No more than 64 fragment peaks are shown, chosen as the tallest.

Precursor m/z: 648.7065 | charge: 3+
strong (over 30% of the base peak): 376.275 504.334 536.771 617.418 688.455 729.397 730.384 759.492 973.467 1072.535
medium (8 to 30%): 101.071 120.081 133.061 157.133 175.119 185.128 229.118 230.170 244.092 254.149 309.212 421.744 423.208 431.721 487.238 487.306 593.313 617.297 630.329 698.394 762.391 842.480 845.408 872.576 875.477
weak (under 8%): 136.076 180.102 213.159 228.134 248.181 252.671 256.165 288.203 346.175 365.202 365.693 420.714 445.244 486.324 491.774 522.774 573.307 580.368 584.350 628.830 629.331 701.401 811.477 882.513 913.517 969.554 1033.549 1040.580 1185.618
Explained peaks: y1+ (376.275); y2+ (504.334); y2++ (252.671); y3+ (617.418); y3++ (309.212); y4+ (688.455); y5+ (759.492); y6+ (872.576); y7++ (486.324); b3+ (617.297); b4+ (730.384); b5+ (845.408); b6+ (973.467); b7+ (1072.535); b8+ (1185.618); y2-NH3+ (487.306); internal LA-CO (157.133); internal LA (185.128); internal VL (213.159); internal QV (228.134); internal LD (229.118); internal DQ (244.092); internal LAA (256.165); imm Q (101.071); cleaved tag (230.170)
Assignment: [+229.1629]-EEELDQVLAAIQK[+229.1629]
Certainty: 0.99
Could also be: none
Molecular formula: C80[13C]8H148N18[15N]2O28 | Precursor mass error: -0.2 ppm | Intensity explained: 59% | Backbone bonds with an ion: 10 of 12 | Precursor neutral mass: 1943.098 Da | Order taken from the database: E1-E3
Further peaks fit a co-eluting peptide: [+229.1629]-DEVGVLASALNNM[+15.9949]VLR, 3+, precursor 649.36. Ions: y1+ (175.119); y2+ (288.203); b3+ (573.307); b4+ (630.329); b5+ (729.397); y6+ (762.391); b6+ (842.480); y7+ (875.477); b7+ (913.517); y9+ (1033.549)

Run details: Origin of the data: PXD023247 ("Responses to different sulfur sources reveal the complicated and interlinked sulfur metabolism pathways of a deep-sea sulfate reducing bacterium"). The analysed material came from Oceanidesulfovibrio marinus. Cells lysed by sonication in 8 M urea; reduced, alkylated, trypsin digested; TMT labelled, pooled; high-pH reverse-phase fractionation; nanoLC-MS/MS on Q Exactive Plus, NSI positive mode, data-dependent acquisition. Sample details: run type: fraction series; strain: CS1; material: cells. Enzyme used for proteolysis: trypsin. Instrument and fragmentation method: Q Exactive Plus, HCD.